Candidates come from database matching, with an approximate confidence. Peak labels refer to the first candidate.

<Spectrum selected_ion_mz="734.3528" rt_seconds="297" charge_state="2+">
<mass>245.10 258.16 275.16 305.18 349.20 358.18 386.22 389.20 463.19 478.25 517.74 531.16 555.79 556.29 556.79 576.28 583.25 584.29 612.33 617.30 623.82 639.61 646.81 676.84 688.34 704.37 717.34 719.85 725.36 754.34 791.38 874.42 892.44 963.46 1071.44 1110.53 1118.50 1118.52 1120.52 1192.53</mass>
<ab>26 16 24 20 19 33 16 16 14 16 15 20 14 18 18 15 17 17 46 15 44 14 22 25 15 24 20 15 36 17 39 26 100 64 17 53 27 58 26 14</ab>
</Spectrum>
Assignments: {"704.37": "y5", "791.38": "y6", "963.46": "y8", "1110.53": "y9", "612.33": "y10^2+", "676.84": "y11^2+", "576.28": "b5", "892.44": "b8", "1192.53": "b10", "874.42": "b8-18", "725.36": "prec-18^2+"}
Best hit: DEIFATSKE(+57.02)NEK (confidence 0.30); DEIFATSKENE(+57.02)K (confidence 0.20); DEIFATSK(+57.02)ENEK (confidence 0.20); something else (confidence 0.30)
Precursor neutral mass: 1466.691 Da

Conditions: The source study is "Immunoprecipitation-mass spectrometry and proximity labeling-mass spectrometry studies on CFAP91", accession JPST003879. The sample was prepared from Mus musculus. Experimental condition: method: nanoLC-MS/MS, timsTOF Pro. The digest was prepared with trypsin.